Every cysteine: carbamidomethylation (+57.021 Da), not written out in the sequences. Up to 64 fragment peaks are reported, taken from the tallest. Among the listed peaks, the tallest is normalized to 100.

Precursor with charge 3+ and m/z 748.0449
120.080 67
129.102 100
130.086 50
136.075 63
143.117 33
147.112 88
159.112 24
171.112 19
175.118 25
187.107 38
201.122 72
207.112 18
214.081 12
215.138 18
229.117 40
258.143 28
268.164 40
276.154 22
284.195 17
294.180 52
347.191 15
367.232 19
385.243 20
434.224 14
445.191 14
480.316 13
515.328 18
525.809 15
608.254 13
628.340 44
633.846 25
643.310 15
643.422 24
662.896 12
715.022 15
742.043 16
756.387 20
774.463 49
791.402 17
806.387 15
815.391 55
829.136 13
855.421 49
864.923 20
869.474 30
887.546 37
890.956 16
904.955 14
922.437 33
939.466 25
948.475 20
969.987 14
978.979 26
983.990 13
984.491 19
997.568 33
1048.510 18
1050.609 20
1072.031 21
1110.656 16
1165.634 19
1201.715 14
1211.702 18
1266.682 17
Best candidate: VSVLDVPGPPGPIEISNVSAEK and a calcium ion in place of two protons (+37.947 Da), position not fixed by the fragments (prob. 40%)
Measured neutral mass: 2241.113 Da
Assignments: 147.11 y1 +K; 276.15 y2 +E; 347.19 y3 +A; 434.22 y4 +S; 815.39 y16^2; 864.92 y17^2 +V; 922.44 y18^2 +D; 978.98 y19^2 +L; 1072.03 y21^2 +SV; 715.02 y21^3; 187.11 b2 +VS; 129.10 y1-18; 130.09 y1-17; 258.14 y2-18; 806.39 y16-18^2; 268.16 b3-18; 159.11 a2; 742.04 precursor-18^3

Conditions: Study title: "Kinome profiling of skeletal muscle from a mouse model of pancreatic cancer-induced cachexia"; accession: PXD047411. The sample material stems from Mus musculus. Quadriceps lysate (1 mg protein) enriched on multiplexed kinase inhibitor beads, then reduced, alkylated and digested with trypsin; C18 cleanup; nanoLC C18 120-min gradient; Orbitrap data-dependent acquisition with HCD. Experimental condition: strain: C57BL/6J; material: quadriceps muscle; extract: multiplexed kinase inhibitor bead enrichment. Protease for the digest: trypsin. Fragment spectra were generated by HCD and measured on Q Exactive HF.